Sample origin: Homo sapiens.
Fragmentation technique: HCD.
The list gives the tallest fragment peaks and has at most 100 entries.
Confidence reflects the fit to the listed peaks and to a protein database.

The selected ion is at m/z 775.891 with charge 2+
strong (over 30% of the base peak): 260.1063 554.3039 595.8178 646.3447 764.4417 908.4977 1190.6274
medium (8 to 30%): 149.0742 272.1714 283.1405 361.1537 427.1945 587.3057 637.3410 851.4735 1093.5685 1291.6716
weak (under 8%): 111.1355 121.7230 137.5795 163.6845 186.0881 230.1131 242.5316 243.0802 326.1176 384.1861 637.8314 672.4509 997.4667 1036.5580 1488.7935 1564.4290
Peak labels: y_2 +PR (272.1714), y_5 +PGQ (554.3039), y_7 +PL (764.4417), y_8 +S (851.4735), y_9 +G (908.4977), y_10 +Q (1036.5580), y_11 +G (1093.5685), y_12 +P (1190.6274), y_12²⁺ (595.8178), y_13 +T (1291.6716), y_13²⁺ (646.3447), b_2 +MQ (260.1063), b_3 +T (361.1537), y_12-NH3²⁺ (587.3057), y_13-H2O²⁺ (637.3410), y_13-NH3²⁺ (637.8314), b_2-NH3 (243.0802), internal-GQ (186.0881), internal-QT (230.1131), internal-PGQ (283.1405), internal-QTPG (384.1861), internal-PGQGS (427.1945)
Interpretation: MQTPGQGSPLPGQPR, 99%
Modifications: none
Theoretical neutral mass: 1549.7671 Da
Share of listed intensity explained: 93%
Bond coverage: 9 of 14
Organism: Homo sapiens
Precursor neutral mass: 1549.767 Da
Order not fixed by the main ion series: M1-Q2, P9-L10, P11-Q13, P14-R15